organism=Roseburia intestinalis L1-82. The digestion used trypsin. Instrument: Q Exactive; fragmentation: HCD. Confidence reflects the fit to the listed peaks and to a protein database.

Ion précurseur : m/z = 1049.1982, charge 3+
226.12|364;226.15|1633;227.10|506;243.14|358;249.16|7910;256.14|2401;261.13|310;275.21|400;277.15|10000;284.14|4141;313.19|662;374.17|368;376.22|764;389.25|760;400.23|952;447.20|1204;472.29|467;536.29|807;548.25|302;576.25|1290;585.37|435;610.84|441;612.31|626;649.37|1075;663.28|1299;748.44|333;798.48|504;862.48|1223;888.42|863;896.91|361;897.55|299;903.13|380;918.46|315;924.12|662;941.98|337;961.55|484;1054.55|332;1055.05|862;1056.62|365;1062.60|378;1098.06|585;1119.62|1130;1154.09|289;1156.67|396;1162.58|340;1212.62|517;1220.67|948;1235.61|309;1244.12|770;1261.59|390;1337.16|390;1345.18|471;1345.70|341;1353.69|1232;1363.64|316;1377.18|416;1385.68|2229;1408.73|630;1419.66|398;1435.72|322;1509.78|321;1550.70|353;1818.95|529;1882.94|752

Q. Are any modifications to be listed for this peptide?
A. Yes, record oxidation on M24.

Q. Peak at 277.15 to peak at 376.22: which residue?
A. Observed difference: 99.07. Matching residue: valine (V). Residue mass: 99.07.

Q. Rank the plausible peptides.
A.
* LYVPWYESPKPEFTGMTGTVNVLM(+15.99)NKK, near certain, 99%

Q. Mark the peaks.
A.
275.21 → y2
389.25 → y3
536.29 → y4
649.37 → y5
748.44 → y6
862.48 → y7
961.55 → y8
1062.60 → y9
1119.62 → y10
1220.67 → y11
610.84 → y11^2+
1408.73 → y13
1509.78 → y14
1882.94 → y17
941.98 → y17^2+
1054.55 → y19^2+
1098.06 → y20^2+
1162.58 → y21^2+
1244.12 → y22^2+
1337.16 → y23^2+
1385.68 → y24^2+
924.12 → y24^3+
277.15 → b2
376.22 → b3
472.29 → y4-64
585.37 → y5-64
798.48 → y7-64
897.55 → y8-64
1156.67 → y11-64
1818.95 → y17-64
1235.61 → y22-17^2+
1353.69 → y24-64^2+
1377.18 → y24-17^2+
249.16 → a2
226.15 → internal PK
227.10 → internal PE
243.14 → internal NK
256.14 → internal PW-28
261.13 → internal LM(+15.99)
284.14 → internal PW
313.19 → internal SPK
374.17 → internal PEF
447.20 → internal PWY
576.25 → internal PWYE
663.28 → internal PWYES